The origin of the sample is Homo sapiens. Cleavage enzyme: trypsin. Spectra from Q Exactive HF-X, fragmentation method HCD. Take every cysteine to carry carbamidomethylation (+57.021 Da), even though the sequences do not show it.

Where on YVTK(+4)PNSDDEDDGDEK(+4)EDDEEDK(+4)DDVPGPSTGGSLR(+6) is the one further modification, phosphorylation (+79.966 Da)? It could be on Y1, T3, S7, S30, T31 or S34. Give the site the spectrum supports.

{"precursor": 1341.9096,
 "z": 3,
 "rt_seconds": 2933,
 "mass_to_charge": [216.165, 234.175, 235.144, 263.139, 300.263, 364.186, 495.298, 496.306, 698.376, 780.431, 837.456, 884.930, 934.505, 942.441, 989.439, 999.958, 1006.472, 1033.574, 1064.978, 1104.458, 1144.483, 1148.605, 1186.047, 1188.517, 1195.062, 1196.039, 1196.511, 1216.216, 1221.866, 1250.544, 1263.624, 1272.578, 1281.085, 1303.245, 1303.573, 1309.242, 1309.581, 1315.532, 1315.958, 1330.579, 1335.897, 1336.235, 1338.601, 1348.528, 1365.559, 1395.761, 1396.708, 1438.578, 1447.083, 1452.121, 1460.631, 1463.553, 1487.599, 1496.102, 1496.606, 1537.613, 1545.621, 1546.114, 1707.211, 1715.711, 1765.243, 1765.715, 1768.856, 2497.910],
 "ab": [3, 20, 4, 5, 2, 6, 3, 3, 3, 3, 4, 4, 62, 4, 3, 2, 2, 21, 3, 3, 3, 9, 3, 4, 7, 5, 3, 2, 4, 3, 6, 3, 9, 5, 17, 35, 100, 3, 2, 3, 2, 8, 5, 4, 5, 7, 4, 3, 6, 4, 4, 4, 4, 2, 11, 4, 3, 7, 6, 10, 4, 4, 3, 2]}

The modified residue is S7: YVTK(+4)PNS(ph)DDEDDGDEK(+4)EDDEEDK(+4)DDVPGPSTGGSLR(+6). Placement on S7 fits b3 at 364.186 and b4 at 496.306; placement on T3 does not. Putting the modification on S7 matches b2 at 263.139, b3 at 364.186 and b4 at 496.306; putting it on Y1 does not. The fragment evidence, y10 at 934.505, y11 at 1033.574 and y24²⁺ at 1281.085, agrees with S7 but not with S30.

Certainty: firm
Ions assigned:
internal TK(+4)-H2O	216.165
internal TK(+4)	234.175
a2	235.144
b2	263.139
b3	364.186
y5	495.298
b4	496.306
y14²⁺	698.376
y8	780.431
y9	837.456
y17²⁺	884.930
y10	934.505
y18²⁺	942.441
b8	989.439
y19²⁺	999.958
b9-H3PO4	1006.472
y11	1033.574
b9	1104.458
y12	1148.605
y22-H2O²⁺	1186.047
y22²⁺	1195.062
b11-H3PO4	1250.544
y13	1263.624
y24-NH3²⁺	1272.578
y24²⁺	1281.085
precursor-H3PO4³⁺	1309.242
precursor-H3PO4³⁺ 13C	1309.581
precursor-H2O³⁺	1335.897
precursor-NH3³⁺	1336.235
y25²⁺	1338.601
b11	1348.528
b12-H3PO4	1365.559
y14	1395.761
b24²⁺	1438.578
b25-H3PO4²⁺	1447.083
y27-NH3²⁺	1452.121
y27²⁺	1460.631
b12	1463.553
b26-H3PO4²⁺	1496.606
b14-H3PO4	1537.613
b26²⁺	1545.621
b26²⁺ 13C	1546.114
y32-H3PO4²⁺	1715.711
y17	1768.856